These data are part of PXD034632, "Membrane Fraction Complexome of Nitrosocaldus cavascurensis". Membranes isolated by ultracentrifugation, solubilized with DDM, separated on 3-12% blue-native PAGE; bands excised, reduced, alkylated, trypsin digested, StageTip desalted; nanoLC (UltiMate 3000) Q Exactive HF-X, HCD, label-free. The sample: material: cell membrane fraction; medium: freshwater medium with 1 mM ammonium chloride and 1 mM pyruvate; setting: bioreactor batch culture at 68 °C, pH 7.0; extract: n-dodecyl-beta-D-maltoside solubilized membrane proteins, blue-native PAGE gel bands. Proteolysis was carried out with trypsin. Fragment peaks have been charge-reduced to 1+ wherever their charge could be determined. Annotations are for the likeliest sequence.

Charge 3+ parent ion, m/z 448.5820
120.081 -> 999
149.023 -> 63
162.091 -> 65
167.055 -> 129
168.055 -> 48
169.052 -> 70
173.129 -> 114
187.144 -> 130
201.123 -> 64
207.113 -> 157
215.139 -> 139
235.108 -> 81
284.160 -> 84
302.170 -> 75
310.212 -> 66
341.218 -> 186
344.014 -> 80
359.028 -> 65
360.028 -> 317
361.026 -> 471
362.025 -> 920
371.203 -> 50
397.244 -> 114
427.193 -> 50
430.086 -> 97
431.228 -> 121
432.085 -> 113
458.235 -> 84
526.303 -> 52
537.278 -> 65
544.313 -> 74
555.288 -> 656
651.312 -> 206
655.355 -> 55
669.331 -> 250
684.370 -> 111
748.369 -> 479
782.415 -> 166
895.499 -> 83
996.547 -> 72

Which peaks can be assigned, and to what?
- 371.20: y3 +SHK
- 458.24: y4 +S
- 555.29: y5 +P
- 669.33: y6 +N
- 782.42: y7 +I
- 895.50: y8 +L
- 996.55: y9 +T
- 235.11: b2 +FS
- 537.28: y5-H2O
- 431.23: b4-H2O
- 544.31: b5-H2O
- 207.11: a2
- 173.13: SL-CO internal
- 187.14: LT-CO internal
- 201.12: SL internal
- 215.14: LT internal
- 284.16: SLT-H2O internal
- 302.17: SLT internal
- 341.22: LIN internal
- 120.08: F immonium

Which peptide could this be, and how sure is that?
FSLTLINPSSHK
How sure: 99%

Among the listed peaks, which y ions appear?
y3, y4, y5, y6, y7, y8 and y9.

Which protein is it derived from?
DUF2070 domain-containing protein (NCAV_0774, A0A2K5AQQ2), residues 11 to 22.

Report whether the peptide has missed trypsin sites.
None were missed.

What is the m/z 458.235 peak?
You are looking at y4 at m/z 458.235, which corresponds to the last 4 residues (SSHK), charge 1+.